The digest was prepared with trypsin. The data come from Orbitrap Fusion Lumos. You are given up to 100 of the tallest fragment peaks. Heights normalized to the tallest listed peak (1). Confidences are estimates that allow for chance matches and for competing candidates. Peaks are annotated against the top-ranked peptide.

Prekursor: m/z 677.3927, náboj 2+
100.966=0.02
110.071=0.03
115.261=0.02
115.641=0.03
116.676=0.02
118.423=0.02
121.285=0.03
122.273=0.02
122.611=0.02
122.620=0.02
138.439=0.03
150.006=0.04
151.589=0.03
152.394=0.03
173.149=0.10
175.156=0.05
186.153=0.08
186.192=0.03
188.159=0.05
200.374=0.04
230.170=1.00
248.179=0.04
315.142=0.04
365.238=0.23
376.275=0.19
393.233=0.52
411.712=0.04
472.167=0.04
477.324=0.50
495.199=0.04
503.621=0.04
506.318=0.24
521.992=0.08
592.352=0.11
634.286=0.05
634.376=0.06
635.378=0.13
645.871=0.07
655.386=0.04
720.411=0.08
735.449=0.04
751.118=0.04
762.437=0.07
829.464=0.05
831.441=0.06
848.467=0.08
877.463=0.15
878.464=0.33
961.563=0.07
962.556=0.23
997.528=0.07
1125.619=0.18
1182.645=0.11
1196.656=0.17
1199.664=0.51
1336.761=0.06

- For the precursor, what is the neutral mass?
  Take the m/z, subtract 1.00728, multiply what remains by 2, and you get 1352.771 Da.

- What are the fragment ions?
  376.275: y1; 477.324: y2; 592.352: y3; 720.411: y4; 848.467: y5; 393.233: b1; 506.318: b2; 634.376: b3; 762.437: b4; 877.463: b5; 831.441: y5-NH3; 365.238: a1; 230.170: cleaved tag

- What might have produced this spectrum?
  (+229.16)-YIQQDTK(+229.16)
Confidence in the match: 0.99

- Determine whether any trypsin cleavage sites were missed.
  No, none.

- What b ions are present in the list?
  b1, b2, b3, b4 and b5.

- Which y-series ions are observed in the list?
  y1, y2, y3, y4 and y5.

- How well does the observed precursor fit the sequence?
  Against the calculated m/z of 677.3926, the error is +0.2 ppm.